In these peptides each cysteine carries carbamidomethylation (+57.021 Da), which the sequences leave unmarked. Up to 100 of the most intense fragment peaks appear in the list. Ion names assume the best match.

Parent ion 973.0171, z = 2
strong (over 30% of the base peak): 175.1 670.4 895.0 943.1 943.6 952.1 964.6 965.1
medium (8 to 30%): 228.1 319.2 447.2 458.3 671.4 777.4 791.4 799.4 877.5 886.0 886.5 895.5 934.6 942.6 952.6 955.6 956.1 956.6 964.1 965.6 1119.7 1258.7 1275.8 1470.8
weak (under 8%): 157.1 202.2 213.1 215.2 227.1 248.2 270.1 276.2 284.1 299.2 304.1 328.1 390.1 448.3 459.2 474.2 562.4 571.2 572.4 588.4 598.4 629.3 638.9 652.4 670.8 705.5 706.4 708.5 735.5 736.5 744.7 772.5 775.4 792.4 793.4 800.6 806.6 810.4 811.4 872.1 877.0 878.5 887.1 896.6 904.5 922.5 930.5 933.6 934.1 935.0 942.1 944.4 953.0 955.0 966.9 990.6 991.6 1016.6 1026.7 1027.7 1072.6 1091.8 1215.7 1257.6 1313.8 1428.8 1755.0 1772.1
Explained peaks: 670.4 (b6), 175.1 (y1), 895.5 (b8-17), 964.1 (precursor-18^2+), 886.0 (b16^2+), 877.5 (y8), 458.3 (b4), 799.4 (b7), 1470.8 (y13-17), 1258.7 (y11-17), 1275.8 (y11), 800.6 (b7 iso1), 215.2 (b2), 459.2 (b4 iso1), 878.5 (y8 iso1), 157.1 (y1-18), 571.2 (y5-17), 588.4 (y5), 1257.6 (y11-18), 652.4 (b6-18), 806.6 (y7), 304.1 (y2), 735.5 (y6), 474.2 (y4), 1016.6 (y9-17), 896.6 (b8-17 iso1)
Sequences that fit:
* ITSRPDELRAAFNVAER (confidence 99%)
Modifications: none; Chemical formula: C83H137N27O27; Theoretical neutral mass: 1944.0177 Da; Mass error: +1.0 ppm; Backbone bonds with an ion: 11 of 16; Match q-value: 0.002; Protein: Uncharacterized protein (CHLRE_03g167400v5, A0A2K3DWT8); Protein positions: 271-287; Stretches of unproven order: I1-T2, S3-R4, P5-D6, L8-R9, V14-A15

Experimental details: Material from Chlamydomonas reinhardtii was analysed. Sample conditions: material: cells; genotype: expressing Venus-3xFLAG-tagged chloroplast protein; treatment: anti-FLAG affinity purification; medium: TP medium, air bubbling, 150 umol photons m-2 s-1 light; extract: FLAG pull-down eluate, in-gel tryptic digest. Cleavage enzyme: trypsin. Acquired on Orbitrap Fusion Lumos. The fragment scans are low resolution (about ±0.5 m/z).